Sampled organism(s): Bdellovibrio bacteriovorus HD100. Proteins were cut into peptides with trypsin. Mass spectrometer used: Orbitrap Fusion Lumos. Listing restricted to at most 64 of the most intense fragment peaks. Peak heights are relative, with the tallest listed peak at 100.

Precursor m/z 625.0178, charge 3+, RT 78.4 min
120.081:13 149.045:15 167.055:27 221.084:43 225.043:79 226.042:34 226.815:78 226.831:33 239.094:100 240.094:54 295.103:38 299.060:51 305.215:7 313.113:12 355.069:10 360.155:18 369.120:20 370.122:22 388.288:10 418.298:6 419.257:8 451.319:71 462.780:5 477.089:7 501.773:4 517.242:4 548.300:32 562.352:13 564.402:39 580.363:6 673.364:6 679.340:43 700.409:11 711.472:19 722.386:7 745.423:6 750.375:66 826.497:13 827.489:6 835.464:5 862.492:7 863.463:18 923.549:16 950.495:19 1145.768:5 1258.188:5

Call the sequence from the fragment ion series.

Precursor (3+) at m/z 625.0178: neutral mass 1872.032 Da.

y ions in order from the C-terminus, measured from water plus a proton (19.018):
y1 451.319: +432.301 = K(+304.21)
y2 564.402: +113.083 = L/I
y3 711.472: +147.070 = F
y4 826.497: +115.025 = D
y5 923.549: +97.052 = P
What is left from the last y ion to MH+: 949.49 = an unresolved gap

b series | from N-terminus | start H+ (1.007):
b1 419.257: +418.250 = N with the terminal +304.21
b2 548.300: +129.043 = E
b3 679.340: +131.040 = M
b4 750.375: +71.035 = A
b5 863.463: +113.088 = L/I
b6 950.495: +87.032 = S

The match is the peptide (tmtpro)-NEMALSPDFIK(tmtpro). Its calculated mass is 1872.031 Da. Telling L from I takes more than these masses.

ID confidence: 0.99
What each peak is: 120.081: imm(F) | 305.215: tag ion | 360.155: int(PDF) | 419.257: b1 | 451.319: y1 | 548.300: b2 | 564.402: y2 | 679.340: b3 | 711.472: y3 | 722.386: a4 | 750.375: b4 | 826.497: y4 | 835.464: a5 | 863.463: b5 | 923.549: y5 | 950.495: b6